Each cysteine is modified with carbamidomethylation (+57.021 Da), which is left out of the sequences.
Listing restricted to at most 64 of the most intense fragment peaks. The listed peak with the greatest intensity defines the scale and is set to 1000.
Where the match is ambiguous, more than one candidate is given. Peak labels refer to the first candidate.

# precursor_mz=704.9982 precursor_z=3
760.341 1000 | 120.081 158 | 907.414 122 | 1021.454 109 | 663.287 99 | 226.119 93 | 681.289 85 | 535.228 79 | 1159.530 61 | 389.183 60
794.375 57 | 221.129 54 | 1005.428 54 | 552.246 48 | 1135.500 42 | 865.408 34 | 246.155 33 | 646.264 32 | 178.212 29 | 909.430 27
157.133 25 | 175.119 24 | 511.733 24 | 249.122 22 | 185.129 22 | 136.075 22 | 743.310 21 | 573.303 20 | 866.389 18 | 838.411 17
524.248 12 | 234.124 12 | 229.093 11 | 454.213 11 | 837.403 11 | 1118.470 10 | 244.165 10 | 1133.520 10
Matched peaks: 120.081: imm(F), 136.075: imm(Y), 157.133: a2, 175.119: y1, 185.129: b2, 226.119: internal-PQ, 229.093: internal-NN, 246.155: y2, 389.183: internal-PQY, 454.213: y7^2, 535.228: y4, 552.246: internal-PQYY, 573.303: b5, 646.264: y5-NH3, 663.287: y5, 681.289: internal-PQYYE, 743.310: y6-NH3, 760.341: y6, 794.375: internal-PQYYEL, 865.408: b7, 907.414: y7, 1021.454: y8, 1118.470: y9-NH3, 1135.500: y9
Candidate sequences: {"IAPQYYELNNFPQCEAR": "99%"}
Mods: only the fixed ones | Elemental formula: C94H137N25O29S | Monoisotopic mass: 2111.9735 Da | Error: -0.3 ppm | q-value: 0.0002 | Order not fixed by the main ion series: I1-A2, P3-Y5, Y6-E7, C14-E15

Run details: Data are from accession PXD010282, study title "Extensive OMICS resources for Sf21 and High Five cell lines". The study covers Spodoptera frugiperda and Trichoplusia ni. Experimental condition: strain: High Five; material: cells; extract: tryptic peptides, high pH reversed-phase prefractionated; method: MaxQuant Andromeda peak list, HCD FTMS. The peptides result from digestion with trypsin. Note that fragments of known charge are reported as if singly charged.